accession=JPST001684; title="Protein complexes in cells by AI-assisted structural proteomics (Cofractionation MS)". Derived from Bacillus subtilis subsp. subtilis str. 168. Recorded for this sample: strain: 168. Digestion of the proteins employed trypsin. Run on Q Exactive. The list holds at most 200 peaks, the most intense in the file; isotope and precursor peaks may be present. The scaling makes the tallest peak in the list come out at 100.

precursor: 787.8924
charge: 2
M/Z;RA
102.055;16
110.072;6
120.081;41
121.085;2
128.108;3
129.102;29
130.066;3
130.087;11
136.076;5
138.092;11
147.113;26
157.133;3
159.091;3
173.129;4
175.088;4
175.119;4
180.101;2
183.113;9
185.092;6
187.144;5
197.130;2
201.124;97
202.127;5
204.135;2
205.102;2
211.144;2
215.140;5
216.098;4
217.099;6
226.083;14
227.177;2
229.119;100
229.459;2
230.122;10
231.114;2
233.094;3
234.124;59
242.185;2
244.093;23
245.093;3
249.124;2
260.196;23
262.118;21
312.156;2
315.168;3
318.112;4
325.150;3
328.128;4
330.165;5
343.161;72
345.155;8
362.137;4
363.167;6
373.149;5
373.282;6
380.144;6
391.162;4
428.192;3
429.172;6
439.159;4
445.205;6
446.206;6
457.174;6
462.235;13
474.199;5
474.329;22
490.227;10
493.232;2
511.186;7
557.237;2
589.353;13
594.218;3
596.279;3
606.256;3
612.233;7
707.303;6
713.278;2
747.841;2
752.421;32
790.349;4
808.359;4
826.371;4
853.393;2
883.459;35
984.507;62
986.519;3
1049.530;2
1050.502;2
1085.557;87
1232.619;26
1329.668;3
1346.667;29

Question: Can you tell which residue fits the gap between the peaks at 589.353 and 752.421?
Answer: Peak-to-peak difference 163.068; matches tyrosine (Y), residue mass 163.063.

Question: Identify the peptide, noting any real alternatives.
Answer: VENFTTMYDTILK (confidence 0.99)

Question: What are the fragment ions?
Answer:
| m/z | ion |
|---|---|
| 102.055 | immonium E |
| 120.081 | immonium F |
| 121.085 | immonium F+i |
| 129.102 | y1-18 |
| 130.087 | y1-17 |
| 136.076 | immonium Y |
| 147.113 | y1 |
| 187.144 | TI-28 internal |
| 197.130 | TI-18 internal |
| 201.124 | a2 |
| 202.127 | a2+i |
| 205.102 | TM-28 internal |
| 215.140 | TI internal |
| 216.098 | EN-28 internal |
| 226.083 | EN-18 internal |
| 227.177 | IL internal |
| 229.119 | b2 |
| 230.122 | b2+i |
| 231.114 | FT-18 internal |
| 233.094 | TM internal |
| 234.124 | NF-28 internal |
| 242.185 | y2-18 |
| 244.093 | EN internal |
| 249.124 | FT internal |
| 260.196 | y2 |
| 262.118 | NF internal |
| 312.156 | DTI-18 internal |
| 315.168 | a3 |
| 325.150 | b3-18 |
| 330.165 | DTI internal |
| 343.161 | b3 |
| 345.155 | NFT-18 internal |
| 362.137 | YDT-18 internal |
| 363.167 | NFT internal |
| 373.149 | ENF-18 internal |
| 373.282 | y3 |
| 380.144 | YDT internal |
| 391.162 | ENF internal |
| 462.235 | a4 |
| 474.329 | y4 |
| 490.227 | b4 |
| 493.232 | YDTI internal |
| 511.186 | TMYD internal |
| 589.353 | y5 |
| 752.421 | y6 |
| 883.459 | y7 |
| 984.507 | y8 |
| 1085.557 | y9 |
| 1232.619 | y10 |
| 1346.667 | y11 |

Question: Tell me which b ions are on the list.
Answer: b2, b3 and b4.

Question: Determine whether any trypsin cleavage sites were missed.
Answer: None were missed.

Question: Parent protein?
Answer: Large ribosomal subunit protein uL1 (rplA, Q06797), residues 186 to 198.

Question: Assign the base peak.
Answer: You are looking at b2 at m/z 229.119, which corresponds to the first 2 residues (VE), charge 1+.